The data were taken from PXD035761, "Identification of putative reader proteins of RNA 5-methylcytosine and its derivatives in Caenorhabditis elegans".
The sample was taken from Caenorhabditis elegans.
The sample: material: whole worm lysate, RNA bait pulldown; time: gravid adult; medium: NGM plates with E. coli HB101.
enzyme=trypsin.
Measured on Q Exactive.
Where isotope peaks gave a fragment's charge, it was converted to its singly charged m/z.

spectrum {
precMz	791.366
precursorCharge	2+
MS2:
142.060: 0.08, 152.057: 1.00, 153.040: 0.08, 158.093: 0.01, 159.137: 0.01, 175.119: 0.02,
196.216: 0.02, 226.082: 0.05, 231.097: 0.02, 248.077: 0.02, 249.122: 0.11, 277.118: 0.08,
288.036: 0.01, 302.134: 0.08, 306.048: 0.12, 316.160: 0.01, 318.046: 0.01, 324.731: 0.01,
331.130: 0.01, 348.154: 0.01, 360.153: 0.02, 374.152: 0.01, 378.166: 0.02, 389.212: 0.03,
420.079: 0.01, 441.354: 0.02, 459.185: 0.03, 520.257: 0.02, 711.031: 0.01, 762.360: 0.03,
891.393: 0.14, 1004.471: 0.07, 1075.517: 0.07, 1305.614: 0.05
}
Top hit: FETEAIENQMNQK (prob. 99%)
PTMs: none
Monoisotopic mass: 1580.7141 Da
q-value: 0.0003
Organism: Caenorhabditis elegans
Measured neutral mass: 1580.717 Da
Peak assignments: 389.212 is y3 | 520.257 is y4 | 762.360 is y6 | 891.393 is y7 | 1004.471 is y8 | 1075.517 is y9 | 1305.614 is y11 | 277.118 is b2 | 378.166 is b3 | 360.153 is b3-H2O | 249.122 is a2 | 302.134 is internal TEA